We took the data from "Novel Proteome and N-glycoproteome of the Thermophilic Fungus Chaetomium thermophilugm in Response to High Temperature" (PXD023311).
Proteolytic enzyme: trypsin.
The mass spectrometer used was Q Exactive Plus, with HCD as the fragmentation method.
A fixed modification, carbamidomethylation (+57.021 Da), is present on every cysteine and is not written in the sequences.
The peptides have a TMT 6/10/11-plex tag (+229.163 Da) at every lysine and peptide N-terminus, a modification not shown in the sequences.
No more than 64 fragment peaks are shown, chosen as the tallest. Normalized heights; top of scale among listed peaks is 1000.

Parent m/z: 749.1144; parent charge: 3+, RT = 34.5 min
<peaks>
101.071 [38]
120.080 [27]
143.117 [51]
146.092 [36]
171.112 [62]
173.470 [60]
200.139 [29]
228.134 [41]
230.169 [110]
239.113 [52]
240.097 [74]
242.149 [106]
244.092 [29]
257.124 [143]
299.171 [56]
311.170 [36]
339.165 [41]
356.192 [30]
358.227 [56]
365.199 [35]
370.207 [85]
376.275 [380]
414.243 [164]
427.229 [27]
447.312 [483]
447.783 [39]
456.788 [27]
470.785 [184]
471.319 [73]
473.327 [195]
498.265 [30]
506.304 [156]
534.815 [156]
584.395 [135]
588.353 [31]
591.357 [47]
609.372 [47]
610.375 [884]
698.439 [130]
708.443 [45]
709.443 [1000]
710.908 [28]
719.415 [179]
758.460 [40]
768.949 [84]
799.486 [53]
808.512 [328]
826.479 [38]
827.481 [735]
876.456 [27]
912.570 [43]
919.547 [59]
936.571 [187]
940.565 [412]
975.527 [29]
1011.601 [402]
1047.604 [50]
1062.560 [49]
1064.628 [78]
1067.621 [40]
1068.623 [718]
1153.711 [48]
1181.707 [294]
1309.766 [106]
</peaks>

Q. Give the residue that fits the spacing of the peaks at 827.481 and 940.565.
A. The difference is 113.084, which corresponds to leucine or isoleucine (L/I), residue mass 113.084.

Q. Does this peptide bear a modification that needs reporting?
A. No modification to report.

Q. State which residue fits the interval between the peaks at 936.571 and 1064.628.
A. The distance between the peaks is 128.057, which fits the residue mass of glutamine (Q), 128.059.

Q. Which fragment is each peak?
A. 376.275 = y1 | 447.312 = y2 | 610.375 = y3 | 709.443 = y4 | 808.512 = y5 | 936.571 = y6 | 1064.628 = y7 | 358.227 = b1 | 584.395 = b3 | 698.439 = b4 | 827.481 = b5 | 940.565 = b6 | 1011.601 = b7 | 1068.623 = b8 | 1181.707 = b9 | 1309.766 = b10 | 919.547 = y6-NH3 | 1047.604 = y7-NH3 | 799.486 = a5 | 912.570 = a6 | 1153.711 = a9 | 143.117 = internal GL-CO | 171.112 = internal GL | 200.139 = internal LN-CO | 228.134 = internal LN | 242.149 = internal LQ | 244.092 = internal NE | 257.124 = internal QQ | 299.171 = internal GLQ | 356.192 = internal QQV | 370.207 = internal LQQ | 427.229 = internal GLQQ | 101.071 = immonium Q | 230.169 = intact tag

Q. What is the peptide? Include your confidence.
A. QILNEIAGLQQVVYAK
Confidence: very high

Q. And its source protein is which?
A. Exportin-T (CTHT_0070330, G0SHK4, Chaetomium thermophilum), residues 984 to 999.